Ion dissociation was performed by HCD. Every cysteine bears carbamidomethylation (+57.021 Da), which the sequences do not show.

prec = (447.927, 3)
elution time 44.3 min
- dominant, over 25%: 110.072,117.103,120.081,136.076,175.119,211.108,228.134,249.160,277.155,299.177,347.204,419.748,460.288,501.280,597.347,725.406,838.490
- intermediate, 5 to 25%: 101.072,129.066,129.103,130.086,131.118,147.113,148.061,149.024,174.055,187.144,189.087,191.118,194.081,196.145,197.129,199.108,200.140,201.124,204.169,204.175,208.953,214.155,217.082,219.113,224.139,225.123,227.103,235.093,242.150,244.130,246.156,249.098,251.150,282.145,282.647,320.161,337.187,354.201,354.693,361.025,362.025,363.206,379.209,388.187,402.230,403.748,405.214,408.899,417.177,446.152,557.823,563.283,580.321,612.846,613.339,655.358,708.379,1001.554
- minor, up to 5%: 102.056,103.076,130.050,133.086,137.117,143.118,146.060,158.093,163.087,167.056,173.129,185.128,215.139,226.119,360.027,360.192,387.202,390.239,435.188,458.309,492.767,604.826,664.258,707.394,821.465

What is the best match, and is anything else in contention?
VQLYLQHLTAR
P(correct): 99%
Alternatives: none in contention

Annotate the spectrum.
* 175.119 = y1 +R
* 246.156 = y2 +A
* 347.204 = y3 +T
* 460.288 = y4 +L
* 597.347 = y5 +H
* 299.177 = y5^2+
* 725.406 = y6 +Q
* 363.206 = y6^2+
* 838.490 = y7 +L
* 419.748 = y7^2+
* 1001.554 = y8 +Y
* 501.280 = y8^2+
* 557.823 = y9^2+ +L
* 228.134 = b2 +VQ
* 158.093 = y1-17
* 580.321 = y5-17
* 707.394 = y6-18
* 708.379 = y6-17
* 354.201 = y6-18^2+
* 354.693 = y6-17^2+
* 821.465 = y7-17
* 492.767 = y8-17^2+
* 612.846 = y10-18^2+
* 613.339 = y10-17^2+
* 211.108 = b2-17
* 200.140 = a2
* 187.144 = LT-28 internal
* 197.129 = LT-18 internal
* 214.155 = QL-28 internal
* 215.139 = LT internal
* 242.150 = QL internal
* 249.160 = LY-28 internal
* 251.150 = HL internal
* 277.155 = LY internal
* 379.209 = LQH internal
* 390.239 = LYL internal
* 405.214 = QLY internal
* 101.072 = imm Q
* 110.072 = imm H
* 136.076 = imm Y

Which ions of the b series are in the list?
b2.

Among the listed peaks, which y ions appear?
y1, y2, y3, y4, y5, y6, y7, y8 and y9.

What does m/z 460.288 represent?
That's y4 at m/z 460.288, in other words the last 4 residues (LTAR), charge 1+.

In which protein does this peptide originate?
Lamina-associated polypeptide 2, isoform alpha (TMPO, P42166), residues 38 to 48.